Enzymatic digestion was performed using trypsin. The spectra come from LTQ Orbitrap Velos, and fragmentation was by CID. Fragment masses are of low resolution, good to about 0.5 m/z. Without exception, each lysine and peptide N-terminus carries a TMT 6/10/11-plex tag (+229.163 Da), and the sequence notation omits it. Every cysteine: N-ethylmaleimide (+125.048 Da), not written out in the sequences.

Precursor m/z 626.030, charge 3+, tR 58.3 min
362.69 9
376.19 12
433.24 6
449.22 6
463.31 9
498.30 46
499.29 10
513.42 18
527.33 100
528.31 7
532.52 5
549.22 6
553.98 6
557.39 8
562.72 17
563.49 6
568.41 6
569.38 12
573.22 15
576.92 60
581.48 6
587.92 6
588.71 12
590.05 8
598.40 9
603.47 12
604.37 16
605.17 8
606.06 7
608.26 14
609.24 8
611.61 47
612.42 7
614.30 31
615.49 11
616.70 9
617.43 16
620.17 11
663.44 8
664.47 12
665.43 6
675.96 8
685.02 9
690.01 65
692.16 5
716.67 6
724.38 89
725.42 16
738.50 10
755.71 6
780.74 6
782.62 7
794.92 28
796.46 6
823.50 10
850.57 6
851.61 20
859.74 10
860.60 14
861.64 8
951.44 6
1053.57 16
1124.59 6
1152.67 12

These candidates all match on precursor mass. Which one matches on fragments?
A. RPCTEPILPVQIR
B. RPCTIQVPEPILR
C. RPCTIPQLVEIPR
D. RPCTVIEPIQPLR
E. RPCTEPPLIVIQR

RPCTIQVPEPILR, option B. b and y ions matched in the spectrum: 5 for A, 15 for B, 4 for C, 6 for D and 3 for E.

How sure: 0.99
Matched peaks: y6++ 362.69, b5++ 463.31, y4 498.30, y4 iso1 499.29, b6++ 527.33, b7++ 576.92, parent-H2O+++ 620.17, b9++ 690.01, y6 724.38, y6 iso1 725.42, b10++ 738.50, b11++ 794.92, y7 823.50, b12++ 851.61, y8 951.44, b6 1053.57, b7 1152.67